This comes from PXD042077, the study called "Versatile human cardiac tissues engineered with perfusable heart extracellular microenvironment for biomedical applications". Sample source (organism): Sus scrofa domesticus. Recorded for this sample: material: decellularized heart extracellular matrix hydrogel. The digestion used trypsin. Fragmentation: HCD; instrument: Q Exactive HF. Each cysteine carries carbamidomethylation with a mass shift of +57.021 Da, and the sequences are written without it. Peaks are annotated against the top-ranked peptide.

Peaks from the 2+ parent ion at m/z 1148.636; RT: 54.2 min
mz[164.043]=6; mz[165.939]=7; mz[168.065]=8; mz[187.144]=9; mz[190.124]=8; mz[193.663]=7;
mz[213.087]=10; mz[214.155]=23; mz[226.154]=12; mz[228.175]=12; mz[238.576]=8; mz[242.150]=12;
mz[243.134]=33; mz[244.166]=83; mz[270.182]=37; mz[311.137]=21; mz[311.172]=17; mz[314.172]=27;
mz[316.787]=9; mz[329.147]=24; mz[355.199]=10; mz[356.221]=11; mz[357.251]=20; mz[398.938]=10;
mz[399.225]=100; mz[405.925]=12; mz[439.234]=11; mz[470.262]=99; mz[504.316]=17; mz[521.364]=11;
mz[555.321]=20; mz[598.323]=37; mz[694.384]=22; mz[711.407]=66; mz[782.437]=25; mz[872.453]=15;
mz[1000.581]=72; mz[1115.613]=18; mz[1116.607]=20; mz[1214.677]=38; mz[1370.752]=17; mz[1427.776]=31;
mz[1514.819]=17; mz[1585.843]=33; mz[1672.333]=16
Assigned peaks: 244.166 y2 +PK, 357.251 y3 +L, 504.316 y4 +F, 1000.581 y9, 1115.613 y10 +D, 1214.677 y11 +V, 1370.752 y13 +GV, 1427.776 y14 +G, 1514.819 y15 +S, 1585.843 y16 +A, 270.182 b2 +(carb)-LL, 399.225 b3 +E, 470.262 b4 +A, 598.323 b5 +Q, 711.407 b6 +I, 782.437 b7 +A, 226.154 y2-H2O, 694.384 b6-NH3, 213.087 int(DP), 214.155 int(QI-CO), 242.150 int(QI), 243.134 int(LE), 311.137 int(EAQ-H2O), 311.172 int(PVN), 314.172 int(LEA), 329.147 int(EAQ), 1116.607 y10 isotope
Best candidate: (carb)-LLEAQIASGGVVDPVNSVFLPK
How sure: 0.90
Modified residues: carbamylation on the N-terminus
Share of listed intensity explained: 83%
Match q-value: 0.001
Order taken from the database: L1-L2, G10-V11, P14-V18, P21-K22